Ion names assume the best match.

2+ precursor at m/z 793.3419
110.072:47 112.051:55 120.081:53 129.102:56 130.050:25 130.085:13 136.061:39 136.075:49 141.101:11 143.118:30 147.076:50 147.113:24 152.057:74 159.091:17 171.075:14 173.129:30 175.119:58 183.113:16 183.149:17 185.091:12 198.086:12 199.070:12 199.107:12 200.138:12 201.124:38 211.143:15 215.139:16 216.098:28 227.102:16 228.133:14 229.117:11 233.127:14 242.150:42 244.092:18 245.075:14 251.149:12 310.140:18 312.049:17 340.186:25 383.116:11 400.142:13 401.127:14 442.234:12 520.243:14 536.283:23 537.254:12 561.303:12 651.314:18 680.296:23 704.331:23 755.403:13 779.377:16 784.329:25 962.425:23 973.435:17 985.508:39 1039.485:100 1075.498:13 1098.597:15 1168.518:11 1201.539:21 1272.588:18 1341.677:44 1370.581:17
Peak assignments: 175.119 is y1 +R | 536.283 is y4 +FVD | 651.314 is y5 +D | 779.377 is y6 +Q | 1039.485 is y8 +PY | 520.243 is y8++ | 1168.518 is y9 +E | 1370.581 is y11 +SD | 216.098 is b2 +QS | 198.086 is b2-H2O | 199.070 is b2-NH3 | 400.142 is b4-H2O | 401.127 is b4-NH3 | 784.329 is parent-H2O++ | 120.081 is immonium F | 136.075 is immonium Y
Likeliest peptide: QSSDEPYQDFVDR [firm]
Theoretical neutral mass: 1584.6692 Da
Backbone bonds with an ion: 7 of 12
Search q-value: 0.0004
Organism: Mus musculus
Observed mass: 1584.669 Da

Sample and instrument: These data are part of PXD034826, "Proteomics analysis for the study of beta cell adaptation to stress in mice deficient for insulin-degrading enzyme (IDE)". The sample comes from Mus musculus. Sample details: strain: NOD; material: pancreatic islets. Protein cleavage by trypsin. Spectra from timsTOF. Charge deconvolution was applied to those fragments whose charge was readable.